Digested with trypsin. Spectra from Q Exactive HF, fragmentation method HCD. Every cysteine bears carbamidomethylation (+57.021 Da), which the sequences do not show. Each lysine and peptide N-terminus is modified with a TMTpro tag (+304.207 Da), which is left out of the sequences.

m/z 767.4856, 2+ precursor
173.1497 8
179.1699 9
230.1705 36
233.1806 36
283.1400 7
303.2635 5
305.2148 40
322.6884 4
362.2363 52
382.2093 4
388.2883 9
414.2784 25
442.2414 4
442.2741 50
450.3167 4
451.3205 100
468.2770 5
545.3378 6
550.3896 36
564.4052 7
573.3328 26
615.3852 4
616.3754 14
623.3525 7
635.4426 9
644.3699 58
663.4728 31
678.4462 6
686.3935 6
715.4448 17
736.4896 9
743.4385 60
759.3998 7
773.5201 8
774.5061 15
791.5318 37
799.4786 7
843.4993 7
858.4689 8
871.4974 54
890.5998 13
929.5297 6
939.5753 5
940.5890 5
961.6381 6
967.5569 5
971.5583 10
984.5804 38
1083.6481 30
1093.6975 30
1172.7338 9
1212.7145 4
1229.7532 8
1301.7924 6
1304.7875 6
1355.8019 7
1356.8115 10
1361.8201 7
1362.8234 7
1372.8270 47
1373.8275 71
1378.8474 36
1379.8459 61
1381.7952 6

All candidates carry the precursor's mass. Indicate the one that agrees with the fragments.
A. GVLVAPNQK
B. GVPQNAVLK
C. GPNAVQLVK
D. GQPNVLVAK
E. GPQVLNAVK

Candidate C.

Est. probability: 0.99
Peak annotations: 283.14 is PNA internal, 305.21 is intact tag, 362.24 is b1, 382.21 is PNAV internal, 451.32 is y1, 545.34 is a3, 550.39 is y2, 573.33 is b3, 616.38 is a4, 623.35 is PNAVQL internal, 644.37 is b4, 663.47 is y3, 715.44 is a5, 743.44 is b5, 773.52 is y4-H2O, 774.51 is y4-NH3, 791.53 is y4, 843.50 is a6, 871.50 is b6, 890.60 is y5, 961.64 is y6, 967.56 is b7-NH3, 984.58 is b7, 1083.65 is b8, 1172.73 is y8
Probable co-eluting peptide: HPFLTALK [z=2] - 564.41 is y2, 635.44 is y3, 686.39 is b3, 736.49 is y4, 799.48 is b4, 971.56 is b6, 1093.70 is y7